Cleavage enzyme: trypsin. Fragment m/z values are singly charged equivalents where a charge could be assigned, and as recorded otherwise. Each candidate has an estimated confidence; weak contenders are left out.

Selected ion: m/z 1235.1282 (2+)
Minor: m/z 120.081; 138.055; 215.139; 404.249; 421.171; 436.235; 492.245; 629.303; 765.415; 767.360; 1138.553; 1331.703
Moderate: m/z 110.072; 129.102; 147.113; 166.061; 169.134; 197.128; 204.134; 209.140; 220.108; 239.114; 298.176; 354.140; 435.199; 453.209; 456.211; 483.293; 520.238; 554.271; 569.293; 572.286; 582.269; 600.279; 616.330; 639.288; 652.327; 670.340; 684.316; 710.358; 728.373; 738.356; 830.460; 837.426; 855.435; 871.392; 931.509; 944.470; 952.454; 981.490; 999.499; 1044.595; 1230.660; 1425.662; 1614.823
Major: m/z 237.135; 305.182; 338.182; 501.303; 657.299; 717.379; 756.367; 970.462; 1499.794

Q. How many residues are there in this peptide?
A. The peptide has 24 residues.

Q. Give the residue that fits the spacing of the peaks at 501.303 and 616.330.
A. The residue mass of aspartate (D) is 115.027, which matches the gap of 115.027.

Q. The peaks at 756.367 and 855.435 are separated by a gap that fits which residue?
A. The two peaks differ by 99.068; this matches valine (V), residue mass 99.068.

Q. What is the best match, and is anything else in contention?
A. VHTDFGVVDPATGEITITDPVTGK [confident]

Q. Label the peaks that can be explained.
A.
mz,ion
501.30,y5
237.14,b2
305.18,y3
1499.79,y15
970.46,b9
756.37,b7
657.30,b6
717.38,y7
338.18,b3
855.44,b8
453.21,b4
110.07,immonium H
728.37,a7
931.51,y9
738.36,b7-H2O
600.28,b5
639.29,b6-H2O
952.45,b9-H2O
204.13,y2
616.33,y6
456.21,int PATGE
298.18,int PVT
129.10,y1-H2O
1614.82,y16
239.11,int HT
483.29,y5-H2O
572.29,a5
569.29,int PATGEI
197.13,int PV
209.14,a2
169.13,int PV-CO
147.11,y1
830.46,y8
1425.66,b14
837.43,b8-H2O
354.14,int HTD
1230.66,y12
582.27,b5-H2O
435.20,b4-H2O
1044.60,y10
1138.55,b11
629.30,a6
1331.70,y13
120.08,immonium F
421.17,int TDFG
215.14,int IT
404.25,y4

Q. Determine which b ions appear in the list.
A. b2, b3, b4, b5, b6, b7, b8, b9, b11 and b14.

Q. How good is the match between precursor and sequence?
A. The calculated value is m/z 1235.1290, and the resulting error is -0.7 ppm.

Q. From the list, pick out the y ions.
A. y1, y2, y3, y4, y5, y6, y7, y8, y9, y10, y12, y13, y15 and y16.